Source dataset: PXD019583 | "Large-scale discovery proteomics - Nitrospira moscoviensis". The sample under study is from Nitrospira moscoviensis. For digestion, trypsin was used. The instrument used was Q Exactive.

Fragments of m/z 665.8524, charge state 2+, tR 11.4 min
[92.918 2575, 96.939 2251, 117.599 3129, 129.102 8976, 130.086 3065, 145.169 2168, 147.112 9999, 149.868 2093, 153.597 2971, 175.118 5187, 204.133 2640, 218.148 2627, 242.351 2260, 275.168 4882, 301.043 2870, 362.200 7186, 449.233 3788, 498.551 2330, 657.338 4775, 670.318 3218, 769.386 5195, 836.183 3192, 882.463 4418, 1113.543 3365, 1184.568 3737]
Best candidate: RQGEQAVLSSGAK
Assignment confidence: secure
Close rivals: nothing close
Elemental formula: C54H95N19O20 | Mass error: -7.4 ppm | Intensity explained: 62% | Bond coverage: 7 of 12 | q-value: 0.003 | Source protein: dTDP-4-dehydrorhamnose reductase (rfbD, A0A0K2GG00) | Location: 127-139 | Organism: Nitrospira moscoviensis | Measured neutral mass: 1329.690 Da | Order not fixed by the main ion series: R1-A6
Explained peaks: [(129.102, "y1-H2O+"), (130.086, "y1-NH3+"), (147.112, "y1+"), (218.148, "y2+"), (275.168, "y3+"), (362.200, "y4+"), (449.233, "y5+"), (657.338, "p-NH3++"), (670.318, "b6+"), (769.386, "b7+"), (882.463, "b8+"), (1113.543, "b11+")]